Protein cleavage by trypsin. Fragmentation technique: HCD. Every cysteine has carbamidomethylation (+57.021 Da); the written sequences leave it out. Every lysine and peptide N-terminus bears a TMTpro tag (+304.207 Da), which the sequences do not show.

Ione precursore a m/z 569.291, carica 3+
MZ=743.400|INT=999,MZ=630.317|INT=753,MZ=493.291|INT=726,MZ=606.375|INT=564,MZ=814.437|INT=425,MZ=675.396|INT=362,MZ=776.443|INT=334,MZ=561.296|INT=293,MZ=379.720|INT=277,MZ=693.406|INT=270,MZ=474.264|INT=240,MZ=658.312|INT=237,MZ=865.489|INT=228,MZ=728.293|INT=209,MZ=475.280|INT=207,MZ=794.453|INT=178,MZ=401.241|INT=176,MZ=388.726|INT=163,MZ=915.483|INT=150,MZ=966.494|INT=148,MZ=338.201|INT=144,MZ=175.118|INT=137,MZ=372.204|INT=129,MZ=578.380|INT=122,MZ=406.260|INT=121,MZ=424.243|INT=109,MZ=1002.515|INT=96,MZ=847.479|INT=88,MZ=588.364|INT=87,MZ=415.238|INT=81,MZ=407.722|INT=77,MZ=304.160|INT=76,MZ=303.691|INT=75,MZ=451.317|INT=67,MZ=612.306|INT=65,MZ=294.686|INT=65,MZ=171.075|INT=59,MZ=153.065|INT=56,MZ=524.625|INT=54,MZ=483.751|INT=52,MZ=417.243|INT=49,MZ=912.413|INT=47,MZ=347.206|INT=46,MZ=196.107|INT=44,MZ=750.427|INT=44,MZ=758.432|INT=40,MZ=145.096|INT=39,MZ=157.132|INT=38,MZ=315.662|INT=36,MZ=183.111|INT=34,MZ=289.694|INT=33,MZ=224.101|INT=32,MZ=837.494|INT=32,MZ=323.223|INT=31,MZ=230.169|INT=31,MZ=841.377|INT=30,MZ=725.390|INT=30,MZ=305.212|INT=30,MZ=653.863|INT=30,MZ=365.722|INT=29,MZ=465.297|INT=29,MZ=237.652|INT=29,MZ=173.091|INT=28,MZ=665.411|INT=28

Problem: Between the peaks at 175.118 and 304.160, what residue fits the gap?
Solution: The gap equals 129.042 and corresponds to glutamate (E), which has a residue mass of 129.043.

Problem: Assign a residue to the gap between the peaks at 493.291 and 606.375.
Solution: They sit 113.084 apart, and that matches leucine or isoleucine (L/I) (residue mass 113.084).

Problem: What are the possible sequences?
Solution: TSLSTALS[Phospho]SGLER
Confidence: 95%
Other possibilities: none

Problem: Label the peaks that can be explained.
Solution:
y1 175.118
y2 304.160
y3 417.243
y4 474.264
y5 561.296
y6 728.293
y7 841.377
y8 912.413
b1 406.260
b2 493.291
b3 606.375
b4 693.406
b5 794.453
b6 865.489
y6-98 630.317
y6-98^2 315.662
y7-98 743.400
y7-98^2 372.204
y8-98 814.437
y8-98^2 407.722
y9-98 915.483
y10-98 1002.515
b2-18 475.280
b3-18 588.364
b4-18 675.396
b5-18 776.443
b6-18 847.479
a2 465.297
a3 578.380
a4 665.411
a6 837.494
int(TA-28) 145.096
int(TA) 173.091
tag ion 305.212

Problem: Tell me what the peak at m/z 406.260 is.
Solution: That's b1 at m/z 406.260, in other words the first residue (T), charge 1+.

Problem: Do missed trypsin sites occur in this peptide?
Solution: Missed cleavages: none.

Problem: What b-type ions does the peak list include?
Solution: b1, b2, b3, b4, b5 and b6.

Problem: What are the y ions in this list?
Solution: y1, y2, y3, y4, y5, y6, y7 and y8.